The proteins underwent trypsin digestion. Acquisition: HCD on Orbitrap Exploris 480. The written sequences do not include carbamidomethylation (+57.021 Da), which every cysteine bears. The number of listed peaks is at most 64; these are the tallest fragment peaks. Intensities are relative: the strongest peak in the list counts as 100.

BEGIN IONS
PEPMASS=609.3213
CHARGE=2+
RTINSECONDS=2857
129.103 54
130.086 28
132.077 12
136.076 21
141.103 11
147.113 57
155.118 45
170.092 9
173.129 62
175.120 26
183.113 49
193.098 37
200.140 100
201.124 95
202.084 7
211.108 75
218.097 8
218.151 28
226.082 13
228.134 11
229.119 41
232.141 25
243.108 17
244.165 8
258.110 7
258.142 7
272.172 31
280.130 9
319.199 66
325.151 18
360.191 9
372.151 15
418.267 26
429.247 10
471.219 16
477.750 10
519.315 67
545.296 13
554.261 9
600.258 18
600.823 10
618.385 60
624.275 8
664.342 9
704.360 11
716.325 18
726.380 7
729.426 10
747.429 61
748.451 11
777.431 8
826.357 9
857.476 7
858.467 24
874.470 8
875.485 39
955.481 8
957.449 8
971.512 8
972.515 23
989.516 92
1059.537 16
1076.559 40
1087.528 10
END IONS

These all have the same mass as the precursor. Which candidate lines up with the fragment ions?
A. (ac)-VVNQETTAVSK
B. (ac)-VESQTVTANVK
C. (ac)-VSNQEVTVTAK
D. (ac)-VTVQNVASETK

Option C: (ac)-VSNQEVTVTAK. Series b and y, matched ions: 2 for A, 2 for B, 12 for C and 2 for D.

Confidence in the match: 90%
Ion assignments: y1 at 147.113, y2 at 218.151, y3 at 319.199, y4 at 418.267, y5 at 519.315, y6 at 618.385, y7 at 747.429, y8 at 875.485, y10 at 1076.559, b2 at 229.119, b4 at 471.219, b5 at 600.258, y1-H2O at 129.103, y1-NH3 at 130.086, y2-H2O at 200.140, y8-H2O at 857.476, y8-NH3 at 858.467, y9-H2O at 971.512, y10-NH3 at 1059.537, b2-H2O at 211.108, b3-H2O at 325.151, a2 at 201.124, internal SN at 202.084, internal NQ at 243.108, internal QE at 258.110, internal NQE at 372.151